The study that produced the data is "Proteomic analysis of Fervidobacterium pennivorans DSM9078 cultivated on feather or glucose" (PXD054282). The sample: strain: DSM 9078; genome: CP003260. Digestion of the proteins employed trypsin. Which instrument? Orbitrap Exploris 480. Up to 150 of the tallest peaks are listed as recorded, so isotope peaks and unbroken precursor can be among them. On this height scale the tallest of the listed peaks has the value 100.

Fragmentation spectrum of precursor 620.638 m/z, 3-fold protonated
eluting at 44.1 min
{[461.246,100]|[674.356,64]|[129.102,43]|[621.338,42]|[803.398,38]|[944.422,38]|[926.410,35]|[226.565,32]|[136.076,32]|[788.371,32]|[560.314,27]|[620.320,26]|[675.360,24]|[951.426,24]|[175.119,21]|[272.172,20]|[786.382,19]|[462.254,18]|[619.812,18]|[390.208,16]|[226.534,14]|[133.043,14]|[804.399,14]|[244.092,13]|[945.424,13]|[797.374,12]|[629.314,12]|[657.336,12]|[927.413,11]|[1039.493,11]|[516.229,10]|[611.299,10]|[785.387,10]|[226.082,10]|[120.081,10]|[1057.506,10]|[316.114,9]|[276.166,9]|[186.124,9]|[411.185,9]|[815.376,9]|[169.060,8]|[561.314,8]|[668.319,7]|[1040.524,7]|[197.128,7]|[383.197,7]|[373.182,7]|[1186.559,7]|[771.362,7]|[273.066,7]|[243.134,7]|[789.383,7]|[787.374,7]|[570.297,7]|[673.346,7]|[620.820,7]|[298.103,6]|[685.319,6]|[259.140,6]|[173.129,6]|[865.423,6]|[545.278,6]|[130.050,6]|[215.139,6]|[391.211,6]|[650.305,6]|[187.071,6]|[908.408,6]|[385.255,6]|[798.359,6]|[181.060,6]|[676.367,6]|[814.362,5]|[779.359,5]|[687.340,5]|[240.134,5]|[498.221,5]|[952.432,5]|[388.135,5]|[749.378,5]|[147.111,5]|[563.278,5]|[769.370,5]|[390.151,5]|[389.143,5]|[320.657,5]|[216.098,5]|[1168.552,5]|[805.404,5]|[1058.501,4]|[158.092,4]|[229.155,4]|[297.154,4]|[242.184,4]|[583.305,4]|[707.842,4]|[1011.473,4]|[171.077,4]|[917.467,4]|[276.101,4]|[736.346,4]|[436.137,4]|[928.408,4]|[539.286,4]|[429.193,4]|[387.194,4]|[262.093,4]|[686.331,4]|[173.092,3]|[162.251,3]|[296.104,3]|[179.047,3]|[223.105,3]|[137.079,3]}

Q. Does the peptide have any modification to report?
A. No modification to report.

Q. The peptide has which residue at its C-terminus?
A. That is arginine (R).

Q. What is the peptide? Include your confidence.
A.
- EGEIKEEEIENVANTR (99%)

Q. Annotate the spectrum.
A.
461.246	y4
674.356	y6
803.398	y7
944.422	b8
926.410	b8-H2O
560.314	y5
675.360	y6 isotope
175.119	y1
390.208	y3
804.399	y7 isotope
244.092	internal EN
945.424	b8 isotope
797.374	b7-H2O
657.336	y6-NH3
927.413	b8-H2O isotope
1039.493	b9-H2O
516.229	internal KEEE
785.387	y7-H2O
226.082	internal EN-H2O
1057.506	b9
316.114	b3
276.166	y2
411.185	b4-H2O
815.376	b7
169.060	b2-H2O
561.314	y5 isotope
668.319	b6-H2O
373.182	y3-NH3
243.134	internal EI
298.103	b3-H2O
259.140	y2-NH3
215.139	internal EI-CO
391.211	y3 isotope
187.071	b2
676.367	y6 2nd isotope
388.135	internal EEE
216.098	internal NT
805.404	y7 2nd isotope
1058.501	b9 isotope
158.092	y1-NH3
242.184	internal IK
707.842	y12-NH3²⁺
928.408	b8-H2O 2nd isotope
539.286	b5-H2O
429.193	b4
686.331	b6

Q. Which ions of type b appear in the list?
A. b2, b3, b4, b6, b7, b8 and b9.